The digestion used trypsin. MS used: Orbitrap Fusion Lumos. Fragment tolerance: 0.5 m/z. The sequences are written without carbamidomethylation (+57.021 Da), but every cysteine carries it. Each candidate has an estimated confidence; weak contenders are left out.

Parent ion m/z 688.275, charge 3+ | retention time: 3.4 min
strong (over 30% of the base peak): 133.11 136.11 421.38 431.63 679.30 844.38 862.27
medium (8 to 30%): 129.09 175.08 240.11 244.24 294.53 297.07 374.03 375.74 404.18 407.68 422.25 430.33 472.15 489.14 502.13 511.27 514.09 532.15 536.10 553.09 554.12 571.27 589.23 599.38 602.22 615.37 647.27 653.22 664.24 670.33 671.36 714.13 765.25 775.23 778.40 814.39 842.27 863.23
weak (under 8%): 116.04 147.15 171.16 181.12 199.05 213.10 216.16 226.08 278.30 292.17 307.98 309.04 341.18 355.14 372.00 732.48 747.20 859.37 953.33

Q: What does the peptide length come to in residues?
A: 16 amino acid residues.

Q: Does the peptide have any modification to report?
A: Yes, the peptide carries oxidation on M5.

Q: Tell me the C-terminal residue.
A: K (lysine).

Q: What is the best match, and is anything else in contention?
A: KENCM[Oxidation]YQACPTQDCNK
Match confidence: 99%
Not ruled out: n/a

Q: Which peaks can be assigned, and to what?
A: 129.09 [y1-H2O]; 136.11 [Y immonium]; 147.15 [y1]; 240.11 [b2-H2O]; 355.14 [b3-NH3]; 372.00 [b3]; 421.38 [b6^2+ or y3]; 431.63 [y7^2+]; 514.09 [b4-H2O]; 532.15 [b4]; 536.10 [y4]; 602.22 [y10-H2O^2+]; 664.24 [y5]; 679.30 [b5]; 747.20 [y6-H2O]; 765.25 [y6]; 842.27 [b6]; 862.27 [y7]; 863.23 [y7 isotope]; 953.33 [b7-NH3]

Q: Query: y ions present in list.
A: y1, y4, y5, y6 and y7.

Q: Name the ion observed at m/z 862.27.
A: m/z 862.27 is due to y7, that is, the last 7 residues (PTQDCNK), charge 1+.

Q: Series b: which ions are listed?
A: b3, b4, b5 and b6.